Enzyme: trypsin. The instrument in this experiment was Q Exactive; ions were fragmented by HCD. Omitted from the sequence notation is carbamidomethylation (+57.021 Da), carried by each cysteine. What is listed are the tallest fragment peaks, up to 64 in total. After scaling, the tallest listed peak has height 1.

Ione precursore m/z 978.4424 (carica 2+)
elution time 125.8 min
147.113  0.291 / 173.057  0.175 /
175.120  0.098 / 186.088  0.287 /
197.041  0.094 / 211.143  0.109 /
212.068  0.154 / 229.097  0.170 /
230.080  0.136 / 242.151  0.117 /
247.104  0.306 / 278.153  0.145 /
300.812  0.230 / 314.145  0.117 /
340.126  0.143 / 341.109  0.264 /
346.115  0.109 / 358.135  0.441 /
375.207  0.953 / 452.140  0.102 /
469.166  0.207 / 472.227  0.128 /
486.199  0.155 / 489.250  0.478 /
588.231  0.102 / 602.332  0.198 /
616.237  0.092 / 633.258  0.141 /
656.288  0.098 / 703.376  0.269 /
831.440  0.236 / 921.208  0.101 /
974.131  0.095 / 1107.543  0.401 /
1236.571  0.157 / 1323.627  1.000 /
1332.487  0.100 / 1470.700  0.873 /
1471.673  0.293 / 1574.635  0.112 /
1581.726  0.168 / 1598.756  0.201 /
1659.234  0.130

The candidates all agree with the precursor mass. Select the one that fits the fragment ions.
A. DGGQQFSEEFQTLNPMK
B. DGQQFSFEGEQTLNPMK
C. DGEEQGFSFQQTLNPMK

DGGQQFSEEFQTLNPMK, listed as A.

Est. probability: 0.99
Assigned peaks: y1 (147.113), y2 (278.153), y3 (375.207), y4 (489.250), y5 (602.332), y6 (703.376), y7 (831.440), y9 (1107.543), y10 (1236.571), y11 (1323.627), y12 (1470.700), y13 (1598.756), b2 (173.057), b3 (230.080), b4 (358.135), b5 (486.199), b6 (633.258), y4-NH3 (472.227), y13-NH3 (1581.726), b3-H2O (212.068), b4-H2O (340.126), b4-NH3 (341.109), b5-NH3 (469.166), b6-NH3 (616.237), int GQ (186.088), int GQQ (314.145)